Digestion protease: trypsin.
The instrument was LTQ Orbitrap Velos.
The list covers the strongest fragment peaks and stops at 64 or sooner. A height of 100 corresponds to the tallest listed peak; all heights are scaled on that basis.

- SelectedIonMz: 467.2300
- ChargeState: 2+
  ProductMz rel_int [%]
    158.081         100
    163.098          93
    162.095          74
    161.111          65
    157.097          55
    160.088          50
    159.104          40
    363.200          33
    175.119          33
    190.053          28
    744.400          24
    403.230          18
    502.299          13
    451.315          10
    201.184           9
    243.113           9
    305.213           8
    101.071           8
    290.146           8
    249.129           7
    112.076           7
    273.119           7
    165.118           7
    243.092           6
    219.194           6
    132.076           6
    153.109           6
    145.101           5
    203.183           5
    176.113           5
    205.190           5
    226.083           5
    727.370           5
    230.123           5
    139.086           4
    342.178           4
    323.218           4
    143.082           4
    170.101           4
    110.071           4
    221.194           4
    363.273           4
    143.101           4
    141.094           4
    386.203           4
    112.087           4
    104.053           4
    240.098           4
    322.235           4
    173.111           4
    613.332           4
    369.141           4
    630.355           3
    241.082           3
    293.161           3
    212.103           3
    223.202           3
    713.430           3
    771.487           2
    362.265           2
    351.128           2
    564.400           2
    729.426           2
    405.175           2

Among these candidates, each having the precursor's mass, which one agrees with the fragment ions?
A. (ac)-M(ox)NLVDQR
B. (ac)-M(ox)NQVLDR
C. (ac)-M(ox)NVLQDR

Candidate B, (ac)-M(ox)NQVLDR. In terms of matched b and y ions, the counts are 4 for A, 7 for B and 5 for C.

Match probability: 99%
Ions assigned: 101.071 (immonium Q), 104.053 (immonium M), 112.087 (immonium R-NH3), 175.119 (y1), 190.053 (b1), 240.098 (b2-CH4SO), 273.119 (y2-NH3), 290.146 (y2), 386.203 (y3-NH3), 403.230 (y3), 502.299 (y4), 613.332 (y5-NH3), 630.355 (y5), 727.370 (y6-NH3), 744.400 (y6)